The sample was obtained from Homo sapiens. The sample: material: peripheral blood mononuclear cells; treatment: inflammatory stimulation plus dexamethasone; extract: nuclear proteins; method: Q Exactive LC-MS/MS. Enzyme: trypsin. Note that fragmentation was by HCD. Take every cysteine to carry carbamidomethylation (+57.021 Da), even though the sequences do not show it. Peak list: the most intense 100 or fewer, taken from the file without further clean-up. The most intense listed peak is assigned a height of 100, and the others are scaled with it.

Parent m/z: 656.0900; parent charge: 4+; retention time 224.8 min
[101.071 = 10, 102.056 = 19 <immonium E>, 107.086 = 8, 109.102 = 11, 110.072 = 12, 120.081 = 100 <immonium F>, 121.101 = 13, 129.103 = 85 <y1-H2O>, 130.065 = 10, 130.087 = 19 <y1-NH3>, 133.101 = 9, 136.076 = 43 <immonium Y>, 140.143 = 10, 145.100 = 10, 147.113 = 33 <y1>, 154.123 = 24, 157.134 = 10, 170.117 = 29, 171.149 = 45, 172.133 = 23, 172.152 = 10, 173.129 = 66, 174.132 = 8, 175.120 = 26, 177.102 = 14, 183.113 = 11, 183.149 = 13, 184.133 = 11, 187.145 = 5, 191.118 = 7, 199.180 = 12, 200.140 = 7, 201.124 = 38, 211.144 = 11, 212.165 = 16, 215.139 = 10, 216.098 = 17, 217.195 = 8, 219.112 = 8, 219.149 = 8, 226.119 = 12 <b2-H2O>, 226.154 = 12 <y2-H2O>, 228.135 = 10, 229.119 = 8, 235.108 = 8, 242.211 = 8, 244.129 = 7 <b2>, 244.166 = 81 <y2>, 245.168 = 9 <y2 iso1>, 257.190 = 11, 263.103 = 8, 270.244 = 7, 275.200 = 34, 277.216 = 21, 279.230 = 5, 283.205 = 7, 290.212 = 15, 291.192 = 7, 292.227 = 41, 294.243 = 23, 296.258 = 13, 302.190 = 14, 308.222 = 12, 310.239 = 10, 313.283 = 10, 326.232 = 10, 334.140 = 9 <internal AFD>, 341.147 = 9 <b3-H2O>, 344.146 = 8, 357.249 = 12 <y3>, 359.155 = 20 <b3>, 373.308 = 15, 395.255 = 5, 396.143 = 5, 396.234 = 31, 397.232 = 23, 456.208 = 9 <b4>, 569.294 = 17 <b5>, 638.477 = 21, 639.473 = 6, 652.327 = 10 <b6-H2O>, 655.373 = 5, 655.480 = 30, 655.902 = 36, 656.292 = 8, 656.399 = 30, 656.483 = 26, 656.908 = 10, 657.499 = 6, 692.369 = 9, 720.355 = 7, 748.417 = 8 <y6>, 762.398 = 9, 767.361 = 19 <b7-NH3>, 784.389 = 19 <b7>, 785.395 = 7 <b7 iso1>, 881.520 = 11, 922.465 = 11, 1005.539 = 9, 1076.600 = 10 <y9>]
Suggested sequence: KDDPLTNLN(deam)TAFDVAEKYLDIPK, 90% / KDDPLTN(deam)LNTAFDVAEKYLDIPK, 5%
Formula: C118H185N27O40 | Precursor error: +1.4 ppm | Intensity explained: 33%